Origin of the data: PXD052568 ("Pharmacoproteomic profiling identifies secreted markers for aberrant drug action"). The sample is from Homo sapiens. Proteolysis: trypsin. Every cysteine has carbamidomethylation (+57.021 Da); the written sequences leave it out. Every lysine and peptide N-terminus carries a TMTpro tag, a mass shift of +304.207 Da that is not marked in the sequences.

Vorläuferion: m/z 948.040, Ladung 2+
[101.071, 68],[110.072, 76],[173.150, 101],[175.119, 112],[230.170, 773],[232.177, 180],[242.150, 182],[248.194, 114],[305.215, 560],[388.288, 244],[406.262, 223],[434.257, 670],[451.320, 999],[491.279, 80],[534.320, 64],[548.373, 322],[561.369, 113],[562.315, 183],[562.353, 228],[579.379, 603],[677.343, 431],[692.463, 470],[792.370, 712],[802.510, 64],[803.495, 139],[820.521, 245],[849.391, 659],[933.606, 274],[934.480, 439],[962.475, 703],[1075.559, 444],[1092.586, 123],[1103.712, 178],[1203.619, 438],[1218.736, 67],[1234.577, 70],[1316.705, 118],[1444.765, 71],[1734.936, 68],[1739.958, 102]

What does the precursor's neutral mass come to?
1894.065 Da [(m/z − 1.00728) × 2].

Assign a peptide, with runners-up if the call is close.
EQDDGILQIQK (confidence 99%)

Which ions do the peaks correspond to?
m/z 101.071: imm. Q
m/z 242.150: internal LQ
m/z 305.215: tag ion
m/z 406.262: a1
m/z 434.257: b1
m/z 451.320: y1
m/z 534.320: a2
m/z 561.369: y2-H2O
m/z 562.315: b2
m/z 562.353: y2-NH3
m/z 579.379: y2
m/z 677.343: b3
m/z 692.463: y3
m/z 792.370: b4
m/z 802.510: y4-H2O
m/z 803.495: y4-NH3
m/z 820.521: y4
m/z 849.391: b5
m/z 933.606: y5
m/z 934.480: a6
m/z 962.475: b6
m/z 1075.559: b7
m/z 1103.712: y7
m/z 1203.619: b8
m/z 1218.736: y8
m/z 1316.705: b9
m/z 1444.765: b10

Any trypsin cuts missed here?
None were missed.

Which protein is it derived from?
Myotubularin-related protein 12 (MTMR12, Q9C0I1), residues 284 to 294.

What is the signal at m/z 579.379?
Ion: y2. m/z: 579.379. Corresponds to the last 2 residues (QK), charge 1+.